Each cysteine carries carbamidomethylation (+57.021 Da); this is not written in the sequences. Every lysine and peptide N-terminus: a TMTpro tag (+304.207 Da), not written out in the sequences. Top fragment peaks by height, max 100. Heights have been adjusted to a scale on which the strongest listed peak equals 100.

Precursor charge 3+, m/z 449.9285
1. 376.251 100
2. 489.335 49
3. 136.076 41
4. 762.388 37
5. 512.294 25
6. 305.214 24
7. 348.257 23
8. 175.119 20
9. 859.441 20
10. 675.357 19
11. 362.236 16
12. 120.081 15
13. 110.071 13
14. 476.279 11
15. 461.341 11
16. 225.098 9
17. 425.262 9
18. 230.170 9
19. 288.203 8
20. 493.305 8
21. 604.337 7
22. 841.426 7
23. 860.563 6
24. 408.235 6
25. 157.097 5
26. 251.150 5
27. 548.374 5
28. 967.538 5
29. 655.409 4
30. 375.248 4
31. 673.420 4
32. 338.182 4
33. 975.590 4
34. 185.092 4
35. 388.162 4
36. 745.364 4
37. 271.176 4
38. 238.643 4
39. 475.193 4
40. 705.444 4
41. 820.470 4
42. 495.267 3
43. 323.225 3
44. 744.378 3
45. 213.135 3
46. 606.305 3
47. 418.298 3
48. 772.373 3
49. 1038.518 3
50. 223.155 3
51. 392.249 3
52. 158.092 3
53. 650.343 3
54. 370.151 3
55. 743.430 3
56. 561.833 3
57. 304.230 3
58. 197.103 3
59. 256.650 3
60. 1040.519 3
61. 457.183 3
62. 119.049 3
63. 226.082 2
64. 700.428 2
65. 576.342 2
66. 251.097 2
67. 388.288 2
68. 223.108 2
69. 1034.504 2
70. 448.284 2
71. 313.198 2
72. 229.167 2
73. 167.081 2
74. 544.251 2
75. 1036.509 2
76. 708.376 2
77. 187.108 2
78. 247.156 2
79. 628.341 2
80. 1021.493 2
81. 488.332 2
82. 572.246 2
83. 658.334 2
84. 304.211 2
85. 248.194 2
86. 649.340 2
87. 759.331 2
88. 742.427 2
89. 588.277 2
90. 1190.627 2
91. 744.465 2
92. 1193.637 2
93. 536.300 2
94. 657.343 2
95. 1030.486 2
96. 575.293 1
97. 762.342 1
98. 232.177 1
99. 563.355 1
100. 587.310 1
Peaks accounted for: 175.12 -> y1 +R; 288.20 -> y2 +L; 425.26 -> y3 +H; 213.14 -> y3^2+; 512.29 -> y4 +S; 256.65 -> y4^2+; 675.36 -> y5 +Y; 338.18 -> y5^2+; 762.39 -> y6 +S; 859.44 -> y7 +P; 376.25 -> b1 +A; 489.34 -> b2 +I; 673.42 -> b4 +PS; 158.09 -> y1-NH3; 271.18 -> y2-NH3; 408.24 -> y3-NH3; 495.27 -> y4-NH3; 657.34 -> y5-H2O; 658.33 -> y5-NH3; 744.38 -> y6-H2O; 745.36 -> y6-NH3; 841.43 -> y7-H2O; 655.41 -> b4-H2O; 348.26 -> a1; 461.34 -> a2; 157.10 -> int PS-CO; 167.08 -> int PS-H2O; 185.09 -> int PS; 197.10 -> int SH-CO; 223.16 -> int HL-CO; 225.10 -> int SH; 251.15 -> int HL; 370.15 -> int YSH-H2O; 388.16 -> int YSH; 475.19 -> int SYSH; 572.25 -> int PSYSH; 110.07 -> H immonium; 136.08 -> Y immonium; 305.21 -> intact tag
Peptide: AIPSYSHLR (confident)
Theoretical neutral mass: 1346.7631 Da
Error: +0.4 ppm
Intensity explained: 71%
Backbone bonds with an ion: 8 of 8
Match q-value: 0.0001
Source protein: FAT atypical cadherin 1 (Fat1, A0A1L1SQU7)
Position in protein: 392-400
Stretches of unproven order: none

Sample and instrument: Sample organism: Mus musculus. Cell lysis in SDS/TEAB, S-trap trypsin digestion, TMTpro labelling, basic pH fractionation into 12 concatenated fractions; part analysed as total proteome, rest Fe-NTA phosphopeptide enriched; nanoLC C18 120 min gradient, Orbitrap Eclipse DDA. Conditions of this sample: material: chondrocytes; extract: total protein (unenriched); fraction: 08. The digestion used trypsin.